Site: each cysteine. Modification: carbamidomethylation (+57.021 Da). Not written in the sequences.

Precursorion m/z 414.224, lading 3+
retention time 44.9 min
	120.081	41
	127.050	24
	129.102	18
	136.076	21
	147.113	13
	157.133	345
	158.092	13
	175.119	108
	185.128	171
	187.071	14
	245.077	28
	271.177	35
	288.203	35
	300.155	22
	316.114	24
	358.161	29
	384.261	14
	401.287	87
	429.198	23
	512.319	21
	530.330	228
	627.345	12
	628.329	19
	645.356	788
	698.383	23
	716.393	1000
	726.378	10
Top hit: GDFYGKEALLK [0.60]; else other [0.40]
Measured neutral mass: 1239.650 Da
Marked peaks: y1 147.113, y1-18 129.102, imm(F) 120.081, imm(Y) 136.076

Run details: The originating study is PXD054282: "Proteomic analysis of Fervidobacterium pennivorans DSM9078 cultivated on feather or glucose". The sample analysed here came from Fervidobacterium pennivorans DSM 9078. The study asks which enzymes the thermophilic anaerobe Fervidobacterium pennivorans DSM 9078 uses to degrade chicken feather keratin. Cells were grown with feather or glucose as the sole carbon source, and both the cellular proteome and the exoproteome were analysed by label-free shotgun proteomics. The proteins had been digested by trypsin. Tandem mass spectra were obtained on Orbitrap Exploris 480.